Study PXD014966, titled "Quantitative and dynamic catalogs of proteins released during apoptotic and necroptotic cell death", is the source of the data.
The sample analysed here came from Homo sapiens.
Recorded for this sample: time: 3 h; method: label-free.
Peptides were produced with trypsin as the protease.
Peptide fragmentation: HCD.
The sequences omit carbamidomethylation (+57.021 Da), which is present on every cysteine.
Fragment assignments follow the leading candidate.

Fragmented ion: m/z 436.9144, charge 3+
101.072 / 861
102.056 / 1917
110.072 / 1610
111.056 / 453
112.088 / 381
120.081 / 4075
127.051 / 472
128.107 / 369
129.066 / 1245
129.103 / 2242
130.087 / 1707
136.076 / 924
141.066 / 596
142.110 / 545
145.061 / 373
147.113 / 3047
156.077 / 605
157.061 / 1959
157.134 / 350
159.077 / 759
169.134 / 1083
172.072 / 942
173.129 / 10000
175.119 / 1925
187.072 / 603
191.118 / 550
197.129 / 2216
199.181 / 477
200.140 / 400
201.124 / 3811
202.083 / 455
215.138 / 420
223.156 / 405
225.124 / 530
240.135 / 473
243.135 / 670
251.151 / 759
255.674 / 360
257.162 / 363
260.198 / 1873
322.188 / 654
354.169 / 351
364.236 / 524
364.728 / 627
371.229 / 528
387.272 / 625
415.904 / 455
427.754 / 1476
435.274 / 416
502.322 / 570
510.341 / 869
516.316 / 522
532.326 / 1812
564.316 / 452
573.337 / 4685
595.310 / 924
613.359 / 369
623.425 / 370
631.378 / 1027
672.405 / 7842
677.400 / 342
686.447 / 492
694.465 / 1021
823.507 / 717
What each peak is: none made
Sequence: no confident match
Precursor neutral mass: 1307.721 Da